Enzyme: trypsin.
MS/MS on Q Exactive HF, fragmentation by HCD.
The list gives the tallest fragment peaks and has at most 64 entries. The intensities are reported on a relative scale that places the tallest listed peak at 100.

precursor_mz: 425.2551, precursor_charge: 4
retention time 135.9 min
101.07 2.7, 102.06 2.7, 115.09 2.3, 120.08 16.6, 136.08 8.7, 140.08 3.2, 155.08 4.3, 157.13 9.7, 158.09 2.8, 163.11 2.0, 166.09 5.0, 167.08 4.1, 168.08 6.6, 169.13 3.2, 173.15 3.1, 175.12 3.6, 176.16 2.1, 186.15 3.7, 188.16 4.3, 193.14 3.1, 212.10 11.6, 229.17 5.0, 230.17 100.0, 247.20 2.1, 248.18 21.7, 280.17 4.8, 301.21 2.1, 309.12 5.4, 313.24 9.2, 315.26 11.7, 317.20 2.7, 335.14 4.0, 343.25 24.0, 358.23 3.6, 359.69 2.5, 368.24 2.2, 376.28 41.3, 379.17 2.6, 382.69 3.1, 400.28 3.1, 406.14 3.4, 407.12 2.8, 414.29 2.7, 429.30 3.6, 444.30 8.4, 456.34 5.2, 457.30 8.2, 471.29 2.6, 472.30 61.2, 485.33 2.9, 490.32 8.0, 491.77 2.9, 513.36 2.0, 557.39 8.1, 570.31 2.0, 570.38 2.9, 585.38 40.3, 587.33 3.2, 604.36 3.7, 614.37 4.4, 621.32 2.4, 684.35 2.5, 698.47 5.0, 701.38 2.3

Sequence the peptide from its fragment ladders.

Precursor: m/z 425.2551; charge: 4+; neutral mass: 1696.991 Da.

y ions in order from the C-terminus, measured from water plus a proton (19.018):
y1 376.28: +357.26 = K(+229.16)
y2 490.32: +114.04 = N
y3 604.36: +114.04 = N
MH+ - last y ion: 1093.64 = an unread stretch

The b ions, taken from the N-terminus, build up from a proton (1.007):
b1 343.25: +342.24 = L/I with the terminal +229.16
b2 472.30: +129.05 = E
b3 585.38: +113.08 = L/I
b4 698.47: +113.09 = L/I

Between the cleavages of b 698.47 and y 604.36, by the precursor mass: 396.18 = an unread stretch

Sequence with mass gaps: [TMT6plex]-LELL(396.18 Da)NNK[TMT6plex]. I and L are not distinguished.

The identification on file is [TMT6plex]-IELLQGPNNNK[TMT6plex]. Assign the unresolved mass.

396.18: QGPN, 396.176 by calculation
Calculated mass 1696.988 Da; observed 1696.991 Da.

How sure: secure
Ions assigned: 376.28 = y1; 490.32 = y2; 604.36 = y3; 343.25 = b1; 472.30 = b2; 585.38 = b3; 698.47 = b4; 587.33 = y3-NH3; 701.38 = y4-NH3; 315.26 = a1; 444.30 = a2; 557.39 = a3; 101.07 = imm. Q; 102.06 = imm. E; 230.17 = cleaved tag